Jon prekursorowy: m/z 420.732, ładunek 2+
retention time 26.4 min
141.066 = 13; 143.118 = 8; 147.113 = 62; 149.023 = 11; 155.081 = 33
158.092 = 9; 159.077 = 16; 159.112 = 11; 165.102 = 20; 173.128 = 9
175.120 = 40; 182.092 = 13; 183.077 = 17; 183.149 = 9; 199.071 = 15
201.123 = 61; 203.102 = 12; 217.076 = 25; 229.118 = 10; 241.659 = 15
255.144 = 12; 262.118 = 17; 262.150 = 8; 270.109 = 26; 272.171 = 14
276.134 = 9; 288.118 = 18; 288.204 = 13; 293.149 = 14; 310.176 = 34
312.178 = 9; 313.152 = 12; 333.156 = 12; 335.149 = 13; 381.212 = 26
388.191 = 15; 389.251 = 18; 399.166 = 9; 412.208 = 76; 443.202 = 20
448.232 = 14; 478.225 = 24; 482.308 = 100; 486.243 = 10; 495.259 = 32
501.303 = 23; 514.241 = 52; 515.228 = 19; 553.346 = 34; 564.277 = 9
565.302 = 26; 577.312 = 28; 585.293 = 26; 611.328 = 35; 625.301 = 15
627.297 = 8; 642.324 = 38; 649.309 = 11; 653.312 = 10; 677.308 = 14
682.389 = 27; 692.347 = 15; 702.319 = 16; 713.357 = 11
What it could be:
  ASEAPLPR (confidence 0.99)
PTMs: none
Chemical formula: C36H61N11O12
Explained intensity: 23%
Bond coverage: 5 of 7
Protein match: GDP-fucose protein O-fucosyltransferase (FUT11, A0AAA9S1Q8)
Residues: 129-136
Taxon: Bos taurus
Residues whose order the peaks leave open: A1-S2, P5-L6
Interpreted peaks:
141.07 → b2-H2O
158.09 → y1-NH3
159.08 → b2
175.12 → y1
241.66 → y4^2+
255.14 → y2-NH3
270.11 → b3-H2O
272.17 → y2
288.12 → b3
482.31 → y4
553.35 → y5
682.39 → y6

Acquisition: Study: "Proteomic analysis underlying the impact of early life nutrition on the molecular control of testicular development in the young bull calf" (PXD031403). Sampled organism(s): Bos taurus. Experimental condition: material: testes parenchyma. Proteins were proteolysed with trypsin. The fragmentation method was HCD, and the measurements were made on Q Exactive.